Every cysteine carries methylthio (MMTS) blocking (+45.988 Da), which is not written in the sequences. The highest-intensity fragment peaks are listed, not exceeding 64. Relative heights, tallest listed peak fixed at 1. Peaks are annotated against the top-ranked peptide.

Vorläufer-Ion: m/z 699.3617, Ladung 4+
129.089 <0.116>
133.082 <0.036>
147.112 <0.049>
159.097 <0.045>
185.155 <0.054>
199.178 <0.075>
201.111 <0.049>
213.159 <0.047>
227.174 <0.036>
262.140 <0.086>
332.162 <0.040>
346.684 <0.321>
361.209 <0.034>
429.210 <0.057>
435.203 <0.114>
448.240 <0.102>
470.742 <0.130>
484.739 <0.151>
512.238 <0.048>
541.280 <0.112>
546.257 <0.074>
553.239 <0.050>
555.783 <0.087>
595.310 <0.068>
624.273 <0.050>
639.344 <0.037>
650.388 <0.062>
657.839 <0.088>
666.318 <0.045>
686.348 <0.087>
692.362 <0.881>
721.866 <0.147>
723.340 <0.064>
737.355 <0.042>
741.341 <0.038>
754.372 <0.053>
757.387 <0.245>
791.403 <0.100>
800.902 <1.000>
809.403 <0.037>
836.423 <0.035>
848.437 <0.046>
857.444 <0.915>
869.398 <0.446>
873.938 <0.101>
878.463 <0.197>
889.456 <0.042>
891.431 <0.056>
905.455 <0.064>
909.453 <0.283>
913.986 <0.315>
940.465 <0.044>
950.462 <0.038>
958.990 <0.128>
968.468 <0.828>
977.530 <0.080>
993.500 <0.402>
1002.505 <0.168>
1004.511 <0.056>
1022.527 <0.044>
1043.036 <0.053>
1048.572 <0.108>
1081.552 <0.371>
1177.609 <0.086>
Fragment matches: y1+ +K 147.112, y2+ +D 262.140, y3+ +V 361.209, y4+ +S 448.240, y5+ +F 595.310, y6+ +P 692.362, y6++ 346.684, y8+ +SV 878.463, y9+ +V 977.530, y10+ +A 1048.572, y11+ +E 1177.609, y12++ +H 657.839, y13++ +G 686.348, y14++ +A 721.866, y15++ +A 757.387, y16++ +S 800.902, y17++ +I 857.444, y18++ +I 913.986, y26+++ 889.456, b5+ 429.210, b7+ +PI 639.344, b8+ +D 754.372, b9+ +D 869.398, b9++ 435.203, b10+ +V 968.468, b10++ 484.739, b11+ +I 1081.552, b11++ 541.280, b18++ 873.938, b19++ +A 909.453, b20++ +V 958.990, b21++ +S 1002.505, y17-H2O++ 848.437, b10-H2O+ 950.462, b21-H2O++ 993.500, b22-H2O++ 1043.036, VI internal 213.159, II internal 227.174, PFS internal 332.162, PFSVD internal 546.257
What it could be: {"GAGDKPIDDVIISAAGHEAVSVPFSVDK": 0.99}
Molecular formula: C123H196N32O42 | Calculated monoisotopic mass: 2793.4185 Da | Error: -0.3 ppm | Matched intensity: 86% | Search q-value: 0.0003 | From protein: Peptidyl-prolyl cis-trans isomerase (HPBE_LOCUS4776, A0A183FEH2) | Precursor neutral mass: 2793.418 Da | Order taken from the database: G1-A2, G3-K5, P6-I7

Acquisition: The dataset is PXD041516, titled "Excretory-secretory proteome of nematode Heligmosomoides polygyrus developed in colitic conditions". The origin of the sample is Heligmosomoides polygyrus bakeri. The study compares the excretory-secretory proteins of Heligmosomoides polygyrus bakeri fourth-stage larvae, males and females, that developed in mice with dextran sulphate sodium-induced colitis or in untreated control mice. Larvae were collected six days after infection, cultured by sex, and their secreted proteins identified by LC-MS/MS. The sample: material: excretory-secretory products; time: L4 stage (6 days post infection). Proteolysis was carried out with trypsin. Spectrometer: LTQ Orbitrap Elite.